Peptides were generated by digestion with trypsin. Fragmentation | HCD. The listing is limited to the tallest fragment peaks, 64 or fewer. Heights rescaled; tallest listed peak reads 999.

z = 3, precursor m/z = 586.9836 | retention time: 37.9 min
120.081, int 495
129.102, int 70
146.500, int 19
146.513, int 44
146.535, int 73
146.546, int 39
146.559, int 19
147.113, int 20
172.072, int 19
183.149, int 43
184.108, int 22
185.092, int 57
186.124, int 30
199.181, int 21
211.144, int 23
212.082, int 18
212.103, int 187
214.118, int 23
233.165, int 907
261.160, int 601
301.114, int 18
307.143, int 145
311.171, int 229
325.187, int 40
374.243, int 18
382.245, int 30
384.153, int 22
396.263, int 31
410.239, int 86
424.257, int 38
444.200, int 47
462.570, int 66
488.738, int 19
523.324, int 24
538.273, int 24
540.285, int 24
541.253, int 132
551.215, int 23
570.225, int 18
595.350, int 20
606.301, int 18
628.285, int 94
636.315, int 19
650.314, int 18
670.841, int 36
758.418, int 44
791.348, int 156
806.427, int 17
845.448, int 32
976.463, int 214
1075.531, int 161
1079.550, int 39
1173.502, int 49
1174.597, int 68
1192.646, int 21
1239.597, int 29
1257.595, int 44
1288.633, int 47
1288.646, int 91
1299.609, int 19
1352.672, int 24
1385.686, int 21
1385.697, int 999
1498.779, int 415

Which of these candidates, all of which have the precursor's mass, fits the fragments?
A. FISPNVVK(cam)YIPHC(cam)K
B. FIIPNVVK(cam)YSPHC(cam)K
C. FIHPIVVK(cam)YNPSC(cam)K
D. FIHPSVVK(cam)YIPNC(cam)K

Option: B; peptide: FIIPNVVK(cam)YSPHC(cam)K. Match counts for b and y ions: 7 for A, 17 for B, 5 for C and 5 for D.

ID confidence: strong
Peaks accounted for:
120.081	immonium F
129.102	y1-H2O
147.113	y1
183.149	internal IP-CO
184.108	internal PN-CO
185.092	internal SP
186.124	internal NV-CO
211.144	internal IP
212.103	internal PN
214.118	internal NV
233.165	a2
261.160	b2
307.143	y2
311.171	internal PNV
325.187	internal IPN
374.243	b3
410.239	internal PNVV
424.257	internal IPNV
444.200	y3
462.570	y11 3+
488.738	y7 2+
538.273	y8 2+
541.253	y4
595.350	internal PNVVK(cam)
628.285	y5
636.315	y10-NH3 2+
758.418	internal PNVVK(cam)Y
791.348	y6
806.427	y13 2+
976.463	y7
1075.531	y8
1174.597	y9
1288.646	y10
1385.697	y11
1498.779	y12